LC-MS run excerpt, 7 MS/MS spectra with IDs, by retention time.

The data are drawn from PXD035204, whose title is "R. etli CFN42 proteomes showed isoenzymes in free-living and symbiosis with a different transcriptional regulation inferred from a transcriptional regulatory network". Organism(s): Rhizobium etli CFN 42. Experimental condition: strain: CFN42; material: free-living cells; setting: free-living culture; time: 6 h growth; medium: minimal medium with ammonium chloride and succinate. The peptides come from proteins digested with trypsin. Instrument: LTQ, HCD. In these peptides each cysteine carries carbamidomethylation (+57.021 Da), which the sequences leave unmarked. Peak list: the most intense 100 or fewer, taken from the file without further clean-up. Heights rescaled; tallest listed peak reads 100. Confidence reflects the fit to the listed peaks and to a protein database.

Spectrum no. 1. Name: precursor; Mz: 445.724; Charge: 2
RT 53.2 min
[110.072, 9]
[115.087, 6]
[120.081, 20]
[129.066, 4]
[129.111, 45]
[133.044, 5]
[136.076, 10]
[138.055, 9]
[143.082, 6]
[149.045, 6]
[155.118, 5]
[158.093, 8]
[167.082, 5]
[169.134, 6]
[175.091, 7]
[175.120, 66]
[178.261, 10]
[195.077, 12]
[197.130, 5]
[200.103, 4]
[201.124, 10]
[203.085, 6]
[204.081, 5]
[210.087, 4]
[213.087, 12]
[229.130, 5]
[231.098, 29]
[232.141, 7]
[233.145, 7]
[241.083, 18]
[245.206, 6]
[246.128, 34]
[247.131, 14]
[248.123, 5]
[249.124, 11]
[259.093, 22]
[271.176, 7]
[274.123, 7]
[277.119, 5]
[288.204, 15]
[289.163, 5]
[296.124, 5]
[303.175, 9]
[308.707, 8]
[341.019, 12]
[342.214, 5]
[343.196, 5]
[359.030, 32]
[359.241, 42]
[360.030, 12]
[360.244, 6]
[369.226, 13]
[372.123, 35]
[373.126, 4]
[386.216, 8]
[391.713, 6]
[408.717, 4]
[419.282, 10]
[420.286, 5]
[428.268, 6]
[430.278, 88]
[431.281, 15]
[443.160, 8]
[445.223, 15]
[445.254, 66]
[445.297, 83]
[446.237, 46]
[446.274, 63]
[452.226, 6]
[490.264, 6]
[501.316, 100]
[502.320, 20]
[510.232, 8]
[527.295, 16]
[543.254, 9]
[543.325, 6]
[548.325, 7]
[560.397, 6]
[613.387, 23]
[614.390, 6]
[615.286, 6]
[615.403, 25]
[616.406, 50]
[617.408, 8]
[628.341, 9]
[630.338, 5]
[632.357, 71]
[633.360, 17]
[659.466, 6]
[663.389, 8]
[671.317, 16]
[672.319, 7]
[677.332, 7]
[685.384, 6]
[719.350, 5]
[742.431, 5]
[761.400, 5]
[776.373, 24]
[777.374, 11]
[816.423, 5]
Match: EEMAAALR (confidence 99%)
Calculated monoisotopic mass: 889.4328 Da; Backbone bonds with an ion: 7 of 7
Ion assignments: 501.316 = y5, 430.278 = y4, 632.357 = y6, 175.120 = y1, 359.241 = y3, 372.123 = b3-H2O, 231.098 = a2, 259.093 = b2, 502.320 = y5 iso1, 241.083 = b2-H2O, 633.360 = y6 iso1, 431.281 = y4 iso1, 288.204 = y2, 443.160 = b4-H2O, 158.093 = y1-NH3, 271.176 = y2-NH3, 274.123 = internal MAA, 175.091 = internal MA-CO, 143.082 = internal AA, 115.087 = internal AA-CO, 203.085 = internal MA, 360.244 = y3 iso1, 761.400 = y7, 342.214 = y3-NH3, 373.126 = b3-H2O iso1

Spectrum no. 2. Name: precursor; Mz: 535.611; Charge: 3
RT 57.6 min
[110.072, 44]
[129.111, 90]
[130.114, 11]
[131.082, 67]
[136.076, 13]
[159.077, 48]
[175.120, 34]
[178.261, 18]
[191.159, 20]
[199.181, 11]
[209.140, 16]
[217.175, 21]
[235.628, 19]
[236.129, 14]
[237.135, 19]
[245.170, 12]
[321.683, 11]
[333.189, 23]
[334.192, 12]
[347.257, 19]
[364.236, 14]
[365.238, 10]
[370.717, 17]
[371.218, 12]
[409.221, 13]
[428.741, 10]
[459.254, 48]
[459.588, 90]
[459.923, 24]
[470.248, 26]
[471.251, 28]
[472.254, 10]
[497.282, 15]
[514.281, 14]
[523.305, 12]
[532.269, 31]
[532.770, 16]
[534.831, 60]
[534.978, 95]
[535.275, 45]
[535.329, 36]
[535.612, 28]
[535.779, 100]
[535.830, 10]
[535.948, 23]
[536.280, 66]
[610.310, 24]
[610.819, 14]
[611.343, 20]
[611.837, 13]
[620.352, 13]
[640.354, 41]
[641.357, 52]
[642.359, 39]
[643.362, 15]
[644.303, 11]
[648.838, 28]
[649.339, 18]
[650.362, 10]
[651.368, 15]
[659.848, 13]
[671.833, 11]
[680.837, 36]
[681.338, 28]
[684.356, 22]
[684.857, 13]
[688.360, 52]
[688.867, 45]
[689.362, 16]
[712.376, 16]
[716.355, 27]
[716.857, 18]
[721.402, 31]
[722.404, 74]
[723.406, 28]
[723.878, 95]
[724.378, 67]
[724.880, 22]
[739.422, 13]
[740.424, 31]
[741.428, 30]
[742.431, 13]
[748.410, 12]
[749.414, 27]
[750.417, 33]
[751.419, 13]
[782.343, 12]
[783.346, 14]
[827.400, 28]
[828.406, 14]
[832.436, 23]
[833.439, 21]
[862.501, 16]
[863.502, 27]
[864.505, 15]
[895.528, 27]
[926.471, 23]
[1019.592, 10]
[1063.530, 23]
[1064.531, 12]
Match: SAAGVGVHVDGTELHR (confidence 99%)
Calculated monoisotopic mass: 1603.8067 Da; Backbone bonds with an ion: 9 of 15
Ion assignments: 723.878 = y14^2+, 131.082 = a2, 724.378 = y14^2+ iso1, 688.360 = y13^2+, 159.077 = b2, 688.867 = y13^2+ iso1, 110.072 = Imm-H, 175.120 = y1, 532.269 = y9^2+, 827.400 = y7, 535.612 = precursor^3+, 610.310 = y11^2+, 535.948 = precursor^3+ iso1, 926.471 = y8, 1063.530 = y9, 724.880 = y14^2+ iso2, 532.770 = y9^2+ iso1, 712.376 = y6, 828.406 = y7 iso1, 659.848 = y12^2+, 1064.531 = y9 iso1

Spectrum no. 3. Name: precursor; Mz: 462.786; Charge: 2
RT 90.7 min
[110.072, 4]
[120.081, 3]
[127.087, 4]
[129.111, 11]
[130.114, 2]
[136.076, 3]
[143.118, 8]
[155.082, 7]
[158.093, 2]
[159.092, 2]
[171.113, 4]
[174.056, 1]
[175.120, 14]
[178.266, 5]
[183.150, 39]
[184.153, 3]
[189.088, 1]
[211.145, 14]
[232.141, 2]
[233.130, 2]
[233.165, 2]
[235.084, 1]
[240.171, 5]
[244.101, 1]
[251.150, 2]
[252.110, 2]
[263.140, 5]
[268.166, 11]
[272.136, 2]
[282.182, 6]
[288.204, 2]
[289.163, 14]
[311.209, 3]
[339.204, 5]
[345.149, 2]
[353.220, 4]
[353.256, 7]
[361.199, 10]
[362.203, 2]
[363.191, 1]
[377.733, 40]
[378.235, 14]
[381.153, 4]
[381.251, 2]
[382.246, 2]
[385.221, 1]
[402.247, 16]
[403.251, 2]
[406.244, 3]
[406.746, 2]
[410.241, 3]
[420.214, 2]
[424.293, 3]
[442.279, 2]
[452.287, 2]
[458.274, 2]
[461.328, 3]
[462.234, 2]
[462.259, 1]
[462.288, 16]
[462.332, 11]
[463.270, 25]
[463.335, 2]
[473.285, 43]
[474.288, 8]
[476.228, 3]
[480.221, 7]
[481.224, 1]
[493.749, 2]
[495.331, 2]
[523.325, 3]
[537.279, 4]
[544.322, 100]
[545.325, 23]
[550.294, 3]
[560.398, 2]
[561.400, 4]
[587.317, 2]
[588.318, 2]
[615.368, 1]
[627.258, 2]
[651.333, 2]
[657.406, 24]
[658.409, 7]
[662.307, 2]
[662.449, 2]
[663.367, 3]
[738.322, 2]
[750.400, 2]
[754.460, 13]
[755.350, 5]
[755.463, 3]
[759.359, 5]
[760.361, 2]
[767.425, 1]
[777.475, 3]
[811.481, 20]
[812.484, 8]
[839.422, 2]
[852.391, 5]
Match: LGPIAAIGGR (confidence 99%)
Calculated monoisotopic mass: 923.5553 Da; Backbone bonds with an ion: 9 of 9
Ion assignments: 544.322 = y6, 473.285 = y5, 377.733 = y8^2+, 183.150 = internal PI-CO, 657.406 = y7, 545.325 = y6 iso1, 811.481 = y9, 402.247 = y4, 175.120 = y1, 211.145 = internal PI, 378.235 = y8^2+ iso1, 289.163 = y3, 754.460 = y8, 268.166 = b3, 474.288 = y5 iso1, 812.484 = y9 iso1, 143.118 = a2, 353.256 = a4, 658.409 = y7 iso1, 155.082 = internal GP, 282.182 = internal PIA, 339.204 = internal GPIA, 240.171 = a3, 171.113 = b2, 353.220 = internal PIAA, 127.087 = internal GP-CO, 424.293 = a5, 184.153 = internal PI-CO iso1, 755.463 = y8 iso1, 523.325 = b6, 406.244 = y9^2+, 403.251 = y4 iso1, 272.136 = y3-NH3, 452.287 = b5, 232.141 = y2, 381.251 = b4, 158.093 = y1-NH3, 495.331 = a6, 406.746 = y9^2+ iso1, 385.221 = y4-NH3

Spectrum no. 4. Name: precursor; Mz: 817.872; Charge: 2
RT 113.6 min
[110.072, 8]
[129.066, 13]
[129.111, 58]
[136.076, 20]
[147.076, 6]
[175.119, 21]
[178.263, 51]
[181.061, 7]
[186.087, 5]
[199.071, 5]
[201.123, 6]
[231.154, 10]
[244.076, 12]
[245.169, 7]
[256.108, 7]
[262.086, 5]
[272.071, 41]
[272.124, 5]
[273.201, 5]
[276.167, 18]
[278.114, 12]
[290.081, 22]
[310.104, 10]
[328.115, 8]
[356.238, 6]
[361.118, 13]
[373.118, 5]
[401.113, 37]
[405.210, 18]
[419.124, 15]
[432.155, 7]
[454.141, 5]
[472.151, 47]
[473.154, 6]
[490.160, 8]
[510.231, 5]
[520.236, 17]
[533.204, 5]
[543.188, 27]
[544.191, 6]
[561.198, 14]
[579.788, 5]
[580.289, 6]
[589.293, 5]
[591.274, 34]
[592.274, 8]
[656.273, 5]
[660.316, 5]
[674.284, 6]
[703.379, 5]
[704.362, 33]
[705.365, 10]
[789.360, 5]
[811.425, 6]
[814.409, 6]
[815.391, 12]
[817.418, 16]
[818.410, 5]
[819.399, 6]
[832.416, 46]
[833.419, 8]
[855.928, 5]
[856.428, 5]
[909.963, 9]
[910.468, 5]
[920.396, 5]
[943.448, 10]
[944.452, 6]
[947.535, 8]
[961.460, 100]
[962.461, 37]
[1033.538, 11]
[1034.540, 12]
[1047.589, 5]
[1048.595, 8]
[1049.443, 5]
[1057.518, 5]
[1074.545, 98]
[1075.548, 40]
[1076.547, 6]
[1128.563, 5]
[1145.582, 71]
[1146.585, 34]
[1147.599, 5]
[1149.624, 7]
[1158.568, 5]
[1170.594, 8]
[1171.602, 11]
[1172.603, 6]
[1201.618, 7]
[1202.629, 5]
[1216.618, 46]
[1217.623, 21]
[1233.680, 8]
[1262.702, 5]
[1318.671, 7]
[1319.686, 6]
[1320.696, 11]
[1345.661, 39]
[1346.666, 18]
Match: ECEAALEQLADETR (confidence 99%)
Calculated monoisotopic mass: 1633.7254 Da; Backbone bonds with an ion: 12 of 13
Ion assignments: 961.460 = y8, 1074.545 = y9, 1145.582 = y10, 472.151 = b4-H2O, 1216.618 = y11, 832.416 = y7, 272.071 = b2-H2O, 1075.548 = y9 iso1, 1345.661 = y12, 401.113 = b3-H2O, 962.461 = y8 iso1, 1146.585 = y10 iso1, 591.274 = y5, 704.362 = y6, 543.188 = b5-H2O, 290.081 = b2, 1217.623 = y11 iso1, 175.119 = y1, 276.167 = y2, 1346.666 = y12 iso1, 405.210 = y3, 520.236 = y4, 419.124 = b3, 561.198 = b5, 361.118 = internal CEA, 815.391 = y7-NH3, 705.365 = y6 iso1, 943.448 = y8-H2O, 490.160 = b4, 833.419 = y7 iso1, 592.274 = y5 iso1, 432.155 = internal CEAA, 674.284 = b6, 944.452 = y8-H2O iso1, 814.409 = y7-H2O, 1076.547 = y9 iso2, 544.191 = b5-H2O iso1, 473.154 = b4-H2O iso1, 1128.563 = y10-NH3, 533.204 = a5, 656.273 = b6-H2O, 272.124 = internal EAA, 1057.518 = y9-NH3, 262.086 = a2

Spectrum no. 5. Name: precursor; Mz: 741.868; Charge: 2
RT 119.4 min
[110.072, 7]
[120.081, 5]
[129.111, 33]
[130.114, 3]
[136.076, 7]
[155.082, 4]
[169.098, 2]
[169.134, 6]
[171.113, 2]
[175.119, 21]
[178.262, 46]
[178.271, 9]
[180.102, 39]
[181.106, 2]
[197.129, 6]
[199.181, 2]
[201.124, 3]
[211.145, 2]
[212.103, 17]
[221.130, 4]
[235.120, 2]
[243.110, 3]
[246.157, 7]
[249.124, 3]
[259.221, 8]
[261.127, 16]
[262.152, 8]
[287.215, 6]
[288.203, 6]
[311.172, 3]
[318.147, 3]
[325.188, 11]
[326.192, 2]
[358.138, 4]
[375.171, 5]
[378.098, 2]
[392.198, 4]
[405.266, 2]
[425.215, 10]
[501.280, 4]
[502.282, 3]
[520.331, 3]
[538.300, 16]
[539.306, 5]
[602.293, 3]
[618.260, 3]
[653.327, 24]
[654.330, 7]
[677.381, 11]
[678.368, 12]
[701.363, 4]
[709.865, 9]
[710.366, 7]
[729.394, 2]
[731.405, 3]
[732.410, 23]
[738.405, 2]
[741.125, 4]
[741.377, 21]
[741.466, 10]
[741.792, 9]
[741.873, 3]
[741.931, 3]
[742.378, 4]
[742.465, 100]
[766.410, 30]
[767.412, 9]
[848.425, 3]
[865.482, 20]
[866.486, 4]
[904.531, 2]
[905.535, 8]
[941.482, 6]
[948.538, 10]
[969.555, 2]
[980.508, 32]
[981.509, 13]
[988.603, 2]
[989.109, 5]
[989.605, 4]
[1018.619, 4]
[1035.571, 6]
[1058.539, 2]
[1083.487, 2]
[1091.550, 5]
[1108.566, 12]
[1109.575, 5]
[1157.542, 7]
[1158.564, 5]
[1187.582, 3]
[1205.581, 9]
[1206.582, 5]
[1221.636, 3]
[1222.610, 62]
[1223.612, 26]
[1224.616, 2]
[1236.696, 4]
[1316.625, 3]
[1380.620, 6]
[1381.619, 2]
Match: LM[Oxidation]NQDVIDLYSR (confidence 99%)
Calculated monoisotopic mass: 1481.7184 Da; Backbone bonds with an ion: 10 of 11
Ion assignments: 1222.610 = y10, 980.508 = y8, 766.410 = y6, 1223.612 = y10 iso1, 653.327 = y5, 175.119 = y1, 865.482 = y7, 261.127 = b2, 538.300 = y4, 981.509 = y8 iso1, 1108.566 = y9, 425.215 = y3, 767.412 = y6 iso1, 1205.581 = y10-NH3, 709.865 = precursor-CH4SO^2+, 262.152 = y2, 710.366 = precursor-CH4SO^2+ iso1, 136.076 = Imm-Y, 654.330 = y5 iso1, 197.129 = b2-CH4SO, 1206.582 = y10-NH3 iso1, 1091.550 = y9-NH3, 375.171 = b3, 1109.575 = y9 iso1, 539.306 = y4 iso1, 866.486 = y7 iso1, 358.138 = internal NQD, 742.378 = precursor^2+ iso1, 741.873 = precursor^2+, 311.172 = b3-CH4SO, 618.260 = b5, 1224.616 = y10 iso2

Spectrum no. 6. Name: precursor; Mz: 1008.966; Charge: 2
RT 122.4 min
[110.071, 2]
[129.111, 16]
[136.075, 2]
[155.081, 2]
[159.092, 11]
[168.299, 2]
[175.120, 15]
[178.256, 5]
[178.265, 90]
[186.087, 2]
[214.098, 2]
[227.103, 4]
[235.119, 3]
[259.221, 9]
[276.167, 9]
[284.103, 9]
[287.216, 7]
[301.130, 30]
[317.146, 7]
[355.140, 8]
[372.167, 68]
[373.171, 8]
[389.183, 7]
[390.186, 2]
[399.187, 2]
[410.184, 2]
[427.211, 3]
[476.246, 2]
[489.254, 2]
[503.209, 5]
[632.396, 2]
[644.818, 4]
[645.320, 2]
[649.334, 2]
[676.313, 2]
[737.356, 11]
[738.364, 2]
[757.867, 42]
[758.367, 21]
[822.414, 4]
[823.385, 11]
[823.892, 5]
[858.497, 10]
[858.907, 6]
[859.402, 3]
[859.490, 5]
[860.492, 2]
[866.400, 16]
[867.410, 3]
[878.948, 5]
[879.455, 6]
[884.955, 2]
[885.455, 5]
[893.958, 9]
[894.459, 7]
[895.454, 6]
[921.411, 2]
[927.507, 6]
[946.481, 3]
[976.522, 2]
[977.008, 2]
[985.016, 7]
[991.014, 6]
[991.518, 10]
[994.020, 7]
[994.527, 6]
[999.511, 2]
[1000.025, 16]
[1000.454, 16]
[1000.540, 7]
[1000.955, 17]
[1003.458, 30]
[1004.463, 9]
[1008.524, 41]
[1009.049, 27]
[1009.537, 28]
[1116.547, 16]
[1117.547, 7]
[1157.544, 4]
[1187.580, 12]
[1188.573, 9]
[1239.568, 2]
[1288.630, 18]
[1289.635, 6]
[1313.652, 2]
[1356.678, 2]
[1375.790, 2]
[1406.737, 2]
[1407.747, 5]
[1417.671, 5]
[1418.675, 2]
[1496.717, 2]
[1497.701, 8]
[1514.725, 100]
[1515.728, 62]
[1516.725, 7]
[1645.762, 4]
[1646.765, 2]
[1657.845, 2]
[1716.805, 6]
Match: WNAMPETALHEFNAETR (confidence 99%)
Calculated monoisotopic mass: 2015.9160 Da; Backbone bonds with an ion: 13 of 16
Ion assignments: 1514.725 = y13, 372.167 = b3, 1515.728 = y13 iso1, 757.867 = y13^2+, 1003.458 = y8, 301.130 = b2, 758.367 = y13^2+ iso1, 1288.630 = y11, 1000.955 = precursor-NH3^2+ iso1, 866.400 = y7, 1116.547 = y9, 1000.454 = precursor-NH3^2+, 175.120 = y1, 1187.580 = y10, 159.092 = Imm-W, 823.385 = y14^2+, 737.356 = y6, 276.167 = y2, 284.103 = b2-NH3, 1004.463 = y8 iso1, 1188.573 = y10 iso1, 355.140 = b3-NH3, 373.171 = b3 iso1, 1497.701 = y13-NH3, 1516.725 = y13 iso2, 1117.547 = y9 iso1, 858.907 = y15^2+, 1289.635 = y11 iso1, 1716.805 = y15, 503.209 = b4, 823.892 = y14^2+ iso1, 1417.671 = y12, 227.103 = internal PE, 644.818 = y11^2+, 1645.762 = y14, 859.402 = y15^2+ iso1, 867.410 = y7 iso1, 186.087 = internal NA, 649.334 = internal PETALH, 1646.765 = y14 iso1, 399.187 = internal PETA, 110.071 = Imm-H, 645.320 = y11^2+ iso1, 476.246 = y4, 1496.717 = y13-H2O, 738.364 = y6 iso1, 1418.675 = y12 iso1

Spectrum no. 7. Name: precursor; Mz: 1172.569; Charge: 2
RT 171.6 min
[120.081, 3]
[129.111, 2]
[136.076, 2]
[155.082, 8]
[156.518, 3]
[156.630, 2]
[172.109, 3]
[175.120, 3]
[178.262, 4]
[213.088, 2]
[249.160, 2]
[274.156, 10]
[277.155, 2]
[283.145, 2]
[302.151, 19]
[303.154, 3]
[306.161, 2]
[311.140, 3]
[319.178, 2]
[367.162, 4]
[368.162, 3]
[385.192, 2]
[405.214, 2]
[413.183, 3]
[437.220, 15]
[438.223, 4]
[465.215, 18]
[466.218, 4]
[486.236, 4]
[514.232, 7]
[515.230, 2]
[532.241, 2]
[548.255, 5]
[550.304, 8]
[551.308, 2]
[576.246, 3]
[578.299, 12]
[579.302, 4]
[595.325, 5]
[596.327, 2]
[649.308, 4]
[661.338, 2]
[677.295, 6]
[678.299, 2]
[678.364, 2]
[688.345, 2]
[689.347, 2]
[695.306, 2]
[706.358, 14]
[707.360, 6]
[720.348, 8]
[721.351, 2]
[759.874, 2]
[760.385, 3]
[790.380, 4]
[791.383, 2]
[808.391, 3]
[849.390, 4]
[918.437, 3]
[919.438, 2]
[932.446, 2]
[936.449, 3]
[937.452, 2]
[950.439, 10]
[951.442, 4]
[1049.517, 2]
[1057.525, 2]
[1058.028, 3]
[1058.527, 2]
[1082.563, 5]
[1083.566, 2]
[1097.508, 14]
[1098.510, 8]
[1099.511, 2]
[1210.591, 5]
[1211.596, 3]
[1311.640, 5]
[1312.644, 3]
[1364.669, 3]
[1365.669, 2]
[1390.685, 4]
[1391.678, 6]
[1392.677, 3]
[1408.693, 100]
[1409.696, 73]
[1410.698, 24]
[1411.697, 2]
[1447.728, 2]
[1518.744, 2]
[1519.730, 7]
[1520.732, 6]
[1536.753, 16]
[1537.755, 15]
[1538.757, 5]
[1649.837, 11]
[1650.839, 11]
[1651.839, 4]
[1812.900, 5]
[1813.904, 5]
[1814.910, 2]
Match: ETPGFYLQPTLFTEATNQMR (confidence 99%)
Calculated monoisotopic mass: 2343.1205 Da; Backbone bonds with an ion: 14 of 19
Ion assignments: 1408.693 = y12, 1409.696 = y12 iso1, 1410.698 = y12 iso2, 302.151 = internal PGF, 465.215 = internal PGFY, 1536.753 = y13, 1537.755 = y13 iso1, 706.358 = internal PGFYLQ, 1097.508 = y9, 578.299 = internal PGFYL, 1649.837 = y14, 1650.839 = y14 iso1, 950.439 = y8, 1098.510 = y9 iso1, 720.348 = y6, 155.082 = internal PG, 1519.730 = y13-NH3, 514.232 = b5-H2O, 677.295 = b6-H2O, 1520.732 = y13-NH3 iso1, 707.360 = internal PGFYLQ iso1, 1391.678 = y12-NH3, 1210.591 = y10, 1311.640 = y11, 1538.757 = y13 iso2, 1813.904 = y15 iso1, 1812.900 = y15, 1390.685 = y12-H2O, 649.308 = y5, 367.162 = b4-H2O, 466.218 = internal PGFY iso1, 951.442 = y8 iso1, 790.380 = b7-H2O, 579.302 = internal PGFYL iso1, 849.390 = y7, 1651.839 = y14 iso2, 175.120 = y1, 808.391 = b7, 936.449 = b8, 1058.028 = y18^2+ iso1, 120.081 = Imm-F, 1211.596 = y10 iso1, 368.162 = internal GFY, 1312.644 = y11 iso1, 303.154 = internal PGF iso1, 918.437 = b8-H2O, 1392.677 = y12-NH3 iso1, 311.140 = internal FY, 136.076 = Imm-Y, 405.214 = internal YLQ, 695.306 = b6, 532.241 = b5, 1057.525 = y18^2+, 283.145 = internal FY-CO, 759.874 = y13-H2O^2+, 721.351 = y6 iso1, 249.160 = internal YL-CO, 277.155 = internal YL, 1411.697 = y12 iso3, 1058.527 = y18^2+ iso2, 1099.511 = y9 iso2, 1518.744 = y13-H2O, 678.299 = b6-H2O iso1, 1814.910 = y15 iso2, 791.383 = b7-H2O iso1, 306.161 = y2, 919.438 = b8-H2O iso1, 213.088 = b2-H2O, 937.452 = b8 iso1